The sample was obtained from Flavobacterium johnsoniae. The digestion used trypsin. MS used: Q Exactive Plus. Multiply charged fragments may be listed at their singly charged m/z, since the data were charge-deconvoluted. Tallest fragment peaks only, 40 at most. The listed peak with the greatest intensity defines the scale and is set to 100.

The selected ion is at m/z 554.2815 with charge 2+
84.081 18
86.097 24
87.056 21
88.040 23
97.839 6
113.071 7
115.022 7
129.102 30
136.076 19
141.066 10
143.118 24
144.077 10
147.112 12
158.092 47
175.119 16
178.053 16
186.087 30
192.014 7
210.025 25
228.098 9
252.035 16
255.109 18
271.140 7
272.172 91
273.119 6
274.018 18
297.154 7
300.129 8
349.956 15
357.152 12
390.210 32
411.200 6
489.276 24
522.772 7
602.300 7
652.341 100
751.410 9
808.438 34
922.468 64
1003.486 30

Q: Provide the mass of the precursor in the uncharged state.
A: 1106.548 Da, calculated as (m/z − 1.00728) × 2.

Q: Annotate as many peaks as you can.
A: y1 (175.119), y4 (390.210), y5 (489.276), y6 (652.341), y7 (751.410), y8 (808.438), y9 (922.468), b2 (186.087), b3 (300.129), b4 (357.152), a1 (87.056), a2 (158.092), internal NGV (271.140), imm. Y (136.076)

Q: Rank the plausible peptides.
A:
1) NANGVYVGSAR	99%

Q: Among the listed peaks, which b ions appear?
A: b2, b3 and b4.

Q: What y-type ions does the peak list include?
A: y1, y4, y5, y6, y7, y8 and y9.

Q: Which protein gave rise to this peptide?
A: TonB-dependent receptor (BKM63_12400, A0A1J7BRK4), residues 94 to 104 (shared; other genes: 1).

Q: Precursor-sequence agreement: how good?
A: By calculation the m/z is 554.2807, which means an error of +1.4 ppm.